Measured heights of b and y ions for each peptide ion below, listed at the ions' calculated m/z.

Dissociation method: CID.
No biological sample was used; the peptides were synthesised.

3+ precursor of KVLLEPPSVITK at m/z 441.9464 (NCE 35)
  '870.493': 3 (y8)
  '864.519': 19 (b8)
  '741.451': 1479 (y7)
  '680.434': 129 (b6)
  '644.398': 1335 (y6)
  '589.363': 156 (b11^2)
  '583.381': 5688 (b5)
  '548.834': 49 (y10^2)
  '547.345': 213 (y5)
  '538.839': 28 (b10^2)
  '492.292': 99 (y9^2)
  '482.297': 30 (b9^2)
  '460.313': 92 (y4)
  '454.339': 1075 (b4)
  '435.750': 411 (y8^2)
  '432.763': 216 (b8^2)
  '389.247': 68 (b7^2)
  '371.229': 9999 (y7^2)
  '361.245': 128 (y3)
  '341.255': 383 (b3)
  '340.721': 605 (b6^2)
  '322.703': 204 (y6^2)
  '292.194': 1562 (b5^2)
  '248.160': 41 (y2)
  '230.660': 15 (y4^2)
  '228.171': 82 (b2)
  '181.126': 12 (y3^2)
  '171.131': 8 (b3^2)
  '147.113': 18 (y1)

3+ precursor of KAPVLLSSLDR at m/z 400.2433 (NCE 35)
  '909.577': 5 (b9)
  '803.462': 18 (y7)
  '796.493': 132 (b8)
  '709.461': 434 (b7)
  '690.378': 761 (y6)
  '622.429': 3625 (b6)
  '577.294': 9003 (y5)
  '535.814': 409 (y10^2)
  '512.805': 391 (b10^2)
  '509.345': 9750 (b5)
  '500.295': 753 (y9^2)
  '490.262': 4792 (y4)
  '455.292': 1606 (b9^2)
  '403.230': 911 (y3)
  '398.750': 9 (b8^2)
  '396.261': 161 (b4)
  '355.234': 5624 (b7^2)
  '345.693': 4394 (y6^2)
  '311.718': 9999 (b6^2)
  '297.192': 120 (b3)
  '290.146': 2263 (y2)
  '289.151': 5336 (y5^2)
  '255.176': 807 (b5^2)
  '245.635': 663 (y4^2)
  '202.119': 98 (y3^2)
  '200.139': 425 (b2)
  '175.119': 2281 (y1)

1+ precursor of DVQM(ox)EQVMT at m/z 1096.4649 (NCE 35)
  '981.438': 78 (y8)
  '977.407': 9638 (b8)
  '882.370': 462 (y7)
  '846.366': 9999 (b7)
  '754.311': 219 (y6)
  '747.298': 1367 (b6)
  '619.239': 714 (b5)
  '607.276': 70 (y5)
  '490.197': 190 (b4)
  '478.233': 65 (y4)
  '350.174': 2 (y3)
  '343.161': 39 (b3)

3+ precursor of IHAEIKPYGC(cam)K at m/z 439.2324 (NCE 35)
  '1065.540': 2 (y9)
  '1009.547': 2 (b9)
  '994.503': 41 (y8)
  '865.460': 108 (y7)
  '752.376': 212 (y6)
  '692.409': 575 (b6)
  '624.281': 4724 (y5)
  '601.803': 3003 (y10^2)
  '585.292': 275 (b10^2)
  '564.314': 2494 (b5)
  '533.273': 9999 (y9^2)
  '527.228': 633 (y4)
  '505.277': 47 (b9^2)
  '497.755': 535 (y8^2)
  '476.766': 104 (b8^2)
  '451.230': 1863 (b4)
  '433.234': 2727 (y7^2)
  '395.235': 314 (b7^2)
  '376.692': 262 (y6^2)
  '364.165': 420 (y3)
  '346.708': 145 (b6^2)
  '322.187': 746 (b3)
  '312.644': 4502 (y5^2)
  '307.143': 46 (y2)
  '282.661': 5 (b5^2)
  '251.150': 4353 (b2)
  '226.119': 15 (b4^2)
  '147.113': 62 (y1)

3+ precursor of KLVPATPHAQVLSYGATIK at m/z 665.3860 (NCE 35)
  '1653.896': 12 (y16)
  '1556.843': 3 (y15)
  '1485.806': 21 (y14)
  '1384.758': 198 (y13)
  '1287.706': 30 (y12)
  '1255.752': 3 (b12)
  '1150.647': 229 (y11)
  '1079.609': 265 (y10)
  '1043.600': 18 (b10)
  '951.551': 387 (y9)
  '933.528': 2612 (y18^2)
  '924.523': 417 (b18^2)
  '915.541': 370 (b9)
  '876.986': 3386 (y17^2)
  '867.981': 685 (b17^2)
  '852.483': 765 (y8)
  '844.504': 256 (b8)
  '827.452': 9999 (y16^2)
  '817.457': 140 (b16^2)
  '781.938': 107 (b15^2)
  '778.925': 235 (y15^2)
  '753.427': 109 (b14^2)
  '743.407': 312 (y14^2)
  '739.398': 556 (y7)
  '707.445': 34 (b7)
  '692.883': 846 (y13^2)
  '671.896': 5 (b13^2)
  '652.366': 173 (y6)
  '644.356': 368 (y12^2)
  '628.380': 418 (b12^2)
  '610.392': 219 (b6)
  '571.838': 765 (b11^2)
  '540.308': 23 (y10^2)
  '522.303': 685 (b10^2)
  '509.345': 38 (b5)
  '489.303': 195 (y5)
  '476.279': 26 (y9^2)
  '458.274': 303 (b9^2)
  '438.307': 31 (b4)
  '432.282': 34 (y4)
  '422.756': 373 (b8^2)
  '370.203': 3 (y7^2)
  '361.245': 62 (y3)
  '354.226': 110 (b7^2)
  '341.255': 850 (b3)
  '305.700': 5 (b6^2)
  '260.197': 62 (y2)
  '255.176': 7 (b5^2)
  '245.155': 13 (y5^2)
  '242.186': 211 (b2)

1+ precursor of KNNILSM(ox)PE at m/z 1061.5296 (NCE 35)
  '933.435': 296 (y8)
  '914.476': 840 (b8)
  '819.392': 298 (y7)
  '817.424': 9999 (b7)
  '705.349': 220 (y6)
  '670.388': 1651 (b6)
  '592.265': 173 (y5)
  '583.356': 2001 (b5)
  '479.181': 118 (y4)
  '470.272': 612 (b4)
  '392.149': 130 (y3)
  '357.188': 112 (b3)

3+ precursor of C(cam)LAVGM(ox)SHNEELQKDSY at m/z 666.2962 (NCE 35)
  '1553.654': 13 (y13)
  '1357.588': 10 (b12)
  '1125.506': 72 (y9)
  '1115.461': 46 (b10)
  '1011.463': 150 (y8)
  '986.418': 89 (b9)
  '918.925': 138 (y16^2)
  '908.404': 429 (b16^2)
  '882.420': 211 (y7)
  '872.375': 46 (b8)
  '864.888': 436 (b15^2)
  '862.383': 9999 (y15^2)
  '826.865': 3452 (y14^2)
  '807.374': 53 (b14^2)
  '777.330': 4428 (y13^2)
  '753.378': 379 (y6)
  '748.820': 234 (y12^2)
  '743.327': 161 (b13^2)
  '735.316': 97 (b7)
  '679.297': 78 (b12^2)
  '675.302': 64 (y11^2)
  '648.284': 2401 (b6)
  '640.294': 352 (y5)
  '631.786': 276 (y10^2)
  '622.755': 437 (b11^2)
  '563.257': 183 (y9^2)
  '558.234': 181 (b10^2)
  '512.235': 312 (y4)
  '506.235': 37 (y8^2)
  '501.249': 104 (b5)
  '444.228': 439 (b4)
  '436.691': 39 (b8^2)
  '384.140': 50 (y3)
  '377.193': 32 (y6^2)
  '345.159': 1693 (b3)
  '274.122': 872 (b2)
  '269.113': 58 (y2)

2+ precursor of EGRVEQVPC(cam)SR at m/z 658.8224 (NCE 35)
  '1187.595': 208 (y10)
  '1142.526': 319 (b10)
  '1130.573': 10 (y9)
  '1055.494': 4148 (b9)
  '974.472': 1193 (y8)
  '895.463': 72 (b8)
  '875.404': 944 (y7)
  '798.410': 2401 (b7)
  '746.361': 2016 (y6)
  '699.342': 604 (b6)
  '618.303': 784 (y5)
  '594.301': 9999 (y10^2)
  '571.283': 1362 (b5)
  '565.790': 291 (y9^2)
  '528.251': 139 (b9^2)
  '519.234': 3535 (y4)
  '448.235': 16 (b8^2)
  '442.241': 428 (b4)
  '438.206': 35 (y7^2)
  '422.182': 98 (y3)
  '350.175': 94 (b6^2)
  '343.172': 485 (b3)
  '286.145': 75 (b5^2)
  '262.151': 701 (y2)

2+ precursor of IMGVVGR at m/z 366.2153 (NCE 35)
  '618.339': 759 (y6)
  '557.312': 27 (b6)
  '500.290': 165 (b5)
  '487.299': 9999 (y5)
  '430.277': 198 (y4)
  '401.222': 715 (b4)
  '331.209': 1522 (y3)
  '309.673': 163 (y6^2)
  '302.153': 243 (b3)
  '245.132': 3396 (b2)
  '232.140': 287 (y2)
  '175.119': 27 (y1)

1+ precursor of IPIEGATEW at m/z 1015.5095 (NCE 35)
  '902.425': 2259 (y8)
  '811.420': 9999 (b8)
  '805.373': 377 (y7)
  '692.289': 1482 (y6)
  '682.377': 1495 (b7)
  '581.329': 2149 (b6)
  '563.246': 304 (y5)
  '510.292': 645 (b5)
  '506.225': 106 (y4)
  '453.271': 1400 (b4)
  '435.187': 204 (y3)
  '334.140': 61 (y2)
  '324.228': 72 (b3)

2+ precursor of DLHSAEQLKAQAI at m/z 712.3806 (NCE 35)
  '1292.659': 85 (b12)
  '1221.622': 518 (b11)
  '1195.643': 193 (y11)
  '1093.564': 1496 (b10)
  '1058.584': 4245 (y10)
  '1022.527': 2575 (b9)
  '971.552': 2214 (y9)
  '900.515': 2583 (y8)
  '894.432': 9999 (b8)
  '781.348': 3420 (b7)
  '771.472': 1316 (y7)
  '654.867': 3838 (y12^2)
  '653.289': 2624 (b6)
  '646.833': 8656 (b12^2)
  '643.414': 1656 (y6)
  '611.315': 5829 (b11^2)
  '598.325': 6118 (y11^2)
  '547.285': 1755 (b10^2)
  '530.330': 3454 (y5)
  '524.246': 1510 (b5)
  '511.767': 207 (b9^2)
  '486.280': 171 (y9^2)
  '453.209': 1184 (b4)
  '447.719': 69 (b8^2)
  '402.235': 604 (y4)
  '391.177': 100 (b7^2)
  '386.240': 80 (y7^2)
  '366.177': 2312 (b3)
  '331.198': 356 (y3)
  '327.148': 57 (b6^2)
  '322.211': 83 (y6^2)
  '229.118': 78 (b2)
  '203.139': 53 (y2)

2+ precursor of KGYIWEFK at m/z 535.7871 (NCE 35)
  '942.472': 9999 (y7)
  '924.461': 1867 (b7)
  '885.451': 1632 (y6)
  '777.393': 9726 (b6)
  '722.387': 1393 (y5)
  '648.350': 528 (b5)
  '609.303': 2286 (y4)
  '471.740': 22 (y7^2)
  '462.271': 984 (b4)
  '443.229': 73 (y6^2)
  '423.224': 445 (y3)
  '389.200': 54 (b6^2)
  '349.187': 216 (b3)
  '324.679': 20 (b5^2)
  '305.155': 11 (y4^2)
  '294.181': 8813 (y2)
  '186.124': 137 (b2)

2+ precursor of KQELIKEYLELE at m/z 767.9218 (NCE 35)
  '1406.741': 1678 (y11)
  '1387.783': 262 (b11)
  '1278.683': 2270 (y10)
  '1274.699': 3388 (b10)
  '1149.640': 1406 (y9)
  '1145.656': 4360 (b9)
  '1036.556': 1979 (y8)
  '1032.572': 2302 (b8)
  '923.472': 4948 (y7)
  '869.509': 1736 (b7)
  '795.377': 417 (y6)
  '740.466': 2284 (b6)
  '703.874': 1131 (y11^2)
  '666.334': 788 (y5)
  '637.853': 4804 (b10^2)
  '612.372': 9999 (b5)
  '575.324': 55 (y9^2)
  '573.332': 1092 (b9^2)
  '518.782': 134 (y8^2)
  '503.271': 617 (y4)
  '499.287': 1456 (b4)
  '462.240': 33 (y7^2)
  '435.258': 65 (b7^2)
  '390.187': 359 (y3)
  '386.203': 666 (b3)
  '261.145': 1283 (y2)
  '257.161': 379 (b2)

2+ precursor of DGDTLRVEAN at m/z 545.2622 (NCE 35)
  '974.490': 7 (y9)
  '957.464': 9999 (b9)
  '917.469': 281 (y8)
  '886.427': 9892 (b8)
  '802.442': 2049 (y7)
  '757.384': 3615 (b7)
  '701.394': 2793 (y6)
  '658.315': 3354 (b6)
  '588.310': 4384 (y5)
  '502.214': 2002 (b5)
  '487.749': 281 (y9^2)
  '479.235': 2780 (b9^2)
  '459.238': 533 (y8^2)
  '443.717': 1182 (b8^2)
  '432.209': 1998 (y4)
  '401.725': 174 (y7^2)
  '389.130': 1867 (b4)
  '379.196': 36 (b7^2)
  '351.201': 5 (y6^2)
  '333.140': 972 (y3)
  '288.083': 1061 (b3)
  '204.098': 2785 (y2)
  '173.056': 186 (b2)